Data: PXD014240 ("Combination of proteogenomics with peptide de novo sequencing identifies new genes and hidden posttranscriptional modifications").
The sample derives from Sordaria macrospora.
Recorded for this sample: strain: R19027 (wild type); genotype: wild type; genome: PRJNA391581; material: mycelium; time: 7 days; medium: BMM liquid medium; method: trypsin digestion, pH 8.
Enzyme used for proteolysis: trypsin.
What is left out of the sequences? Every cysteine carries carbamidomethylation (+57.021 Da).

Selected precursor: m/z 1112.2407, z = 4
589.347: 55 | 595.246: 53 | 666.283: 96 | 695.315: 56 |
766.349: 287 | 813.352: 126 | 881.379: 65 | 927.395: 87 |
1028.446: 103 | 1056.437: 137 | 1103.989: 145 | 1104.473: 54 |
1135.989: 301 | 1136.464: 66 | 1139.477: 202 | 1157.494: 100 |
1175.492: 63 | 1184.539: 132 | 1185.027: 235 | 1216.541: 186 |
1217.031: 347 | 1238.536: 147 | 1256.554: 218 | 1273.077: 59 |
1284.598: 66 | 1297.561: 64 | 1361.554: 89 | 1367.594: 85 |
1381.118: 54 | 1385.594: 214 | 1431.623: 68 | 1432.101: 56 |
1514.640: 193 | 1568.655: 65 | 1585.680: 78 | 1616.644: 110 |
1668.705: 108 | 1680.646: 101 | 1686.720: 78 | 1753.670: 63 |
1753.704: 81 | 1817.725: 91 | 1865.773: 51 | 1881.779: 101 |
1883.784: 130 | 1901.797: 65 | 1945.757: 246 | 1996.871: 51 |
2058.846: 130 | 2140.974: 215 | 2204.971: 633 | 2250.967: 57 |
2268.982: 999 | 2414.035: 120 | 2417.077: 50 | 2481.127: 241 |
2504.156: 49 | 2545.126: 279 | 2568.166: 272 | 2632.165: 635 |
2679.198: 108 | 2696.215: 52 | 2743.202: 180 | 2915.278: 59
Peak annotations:
ion	m/z
y6	695.315
y7 +A	766.349
y8 +D	881.379
y9 +F	1028.446
y10 +M[Oxidation]	1175.492
y11 +W	1361.554
y14 +GM[Oxidation]D	1680.646
y17 +GAH	1945.757
y18 +I	2058.846
y20 +PL	2268.982
y22 +LY	2545.126
y22++	1273.077
y23 +S	2632.165
b6	595.246
b7 +A	666.283
b8 +F	813.352
b9 +N	927.395
b10 +E	1056.437
b11 +T	1157.494
b12 +V	1256.554
b13 +E	1385.594
b14 +E	1514.640
b15 +A	1585.680
b16 +T	1686.720
y11-CH4SO	1297.561
y14-CH4SO	1616.644
y15-CH4SO	1753.704
y20-CH4SO	2204.971
y20-H2O	2250.967
y21-H2O	2414.035
y22-CH4SO	2481.127
y23-CH4SO	2568.166
y24-CH4SO	2696.215
y24-NH3	2743.202
y26-NH3	2915.278
b11-H2O	1139.477
b12-H2O	1238.536
b13-H2O	1367.594
b15-NH3	1568.655
b16-H2O	1668.705
b19-H2O	1996.871
int. PLIGAH	589.347
Top hit: GHSPSEAFNETVEEATQSLYPLIGAHGM[Oxidation]DWM[Oxidation]FDACSTTAR
ID confidence: 0.99
PTMs: oxidation on M28 and oxidation on M31
Chemical formula: C190H281N51O67S3
Calculated mass: 4444.9311 Da
Matched intensity: 73%
Cleavages seen: 23 of 39
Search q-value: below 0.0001
From protein: Ketol-acid reductoisomerase, mitochondrial (SMACR_03111, A0A8S8ZUD5)
Protein's organism: Sordaria macrospora